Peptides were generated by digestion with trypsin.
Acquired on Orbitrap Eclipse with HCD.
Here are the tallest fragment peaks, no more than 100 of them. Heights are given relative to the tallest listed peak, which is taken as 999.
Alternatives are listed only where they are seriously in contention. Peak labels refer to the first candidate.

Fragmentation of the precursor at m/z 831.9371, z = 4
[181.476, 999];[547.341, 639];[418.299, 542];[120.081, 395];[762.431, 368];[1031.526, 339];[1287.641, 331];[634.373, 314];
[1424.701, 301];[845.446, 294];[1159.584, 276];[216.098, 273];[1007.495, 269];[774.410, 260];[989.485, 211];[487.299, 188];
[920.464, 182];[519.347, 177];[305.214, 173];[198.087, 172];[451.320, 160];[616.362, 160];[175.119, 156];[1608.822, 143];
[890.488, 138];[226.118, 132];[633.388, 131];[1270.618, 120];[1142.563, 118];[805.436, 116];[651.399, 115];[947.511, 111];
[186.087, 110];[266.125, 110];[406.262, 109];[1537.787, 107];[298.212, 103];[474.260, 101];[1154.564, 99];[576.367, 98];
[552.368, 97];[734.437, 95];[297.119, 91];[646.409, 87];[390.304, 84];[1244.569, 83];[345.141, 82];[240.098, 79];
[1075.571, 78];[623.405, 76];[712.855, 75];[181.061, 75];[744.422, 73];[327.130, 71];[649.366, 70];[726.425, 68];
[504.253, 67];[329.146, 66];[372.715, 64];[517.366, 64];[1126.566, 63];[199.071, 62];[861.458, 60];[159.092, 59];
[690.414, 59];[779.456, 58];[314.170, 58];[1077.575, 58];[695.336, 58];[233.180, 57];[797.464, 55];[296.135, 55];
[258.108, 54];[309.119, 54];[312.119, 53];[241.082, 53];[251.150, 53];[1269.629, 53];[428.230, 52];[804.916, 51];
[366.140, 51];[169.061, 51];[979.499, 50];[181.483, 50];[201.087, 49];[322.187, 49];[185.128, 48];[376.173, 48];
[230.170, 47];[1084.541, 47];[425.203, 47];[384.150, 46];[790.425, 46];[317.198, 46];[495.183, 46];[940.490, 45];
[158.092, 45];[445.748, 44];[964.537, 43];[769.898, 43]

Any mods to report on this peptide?
Yes, this peptide has a TMTpro tag on the N-terminus.

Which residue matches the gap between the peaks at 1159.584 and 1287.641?
Between the peaks lies a gap of 128.057, matching glutamine (Q), for which the residue mass is 128.059.

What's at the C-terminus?
Residue: arginine (R).

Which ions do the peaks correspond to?
y1: 175.119
y4: 487.299
y7: 774.410
y8: 845.446
y9: 1031.526
y10: 1159.584
y11: 1287.641
y12: 1424.701
y12++: 712.855
y13: 1537.787
y14: 1608.822
y14++: 804.916
y15++: 861.458
b1: 418.299
b2: 547.341
b3: 634.373
b4: 762.431
b5: 890.488
b6: 947.511
b7: 1075.571
y1-NH3: 158.092
y10-NH3: 1142.563
y11-H2O: 1269.629
y11-NH3: 1270.618
b3-H2O: 616.362
b4-H2O: 744.422
a1: 390.304
a2: 519.347
a4: 734.437
int(AL): 185.128
int(QG): 186.087
int(SQ-H2O): 198.087
int(EA): 201.087
int(SQ): 216.098
int(QE-H2O): 240.098
int(LH): 251.150
int(QE): 258.108
int(HQ): 266.125
int(ALL): 298.212
int(EAL): 314.170
int(ALH): 322.187
int(ESQ-H2O): 327.130
int(QEA): 329.146
int(ESQ): 345.141
Imm-W: 159.092
cleaved tag: 305.214

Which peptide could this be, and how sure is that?
[+304.2071]-LESQQGQSQEALLALHQQWAGTEAQLR [secure, 99%]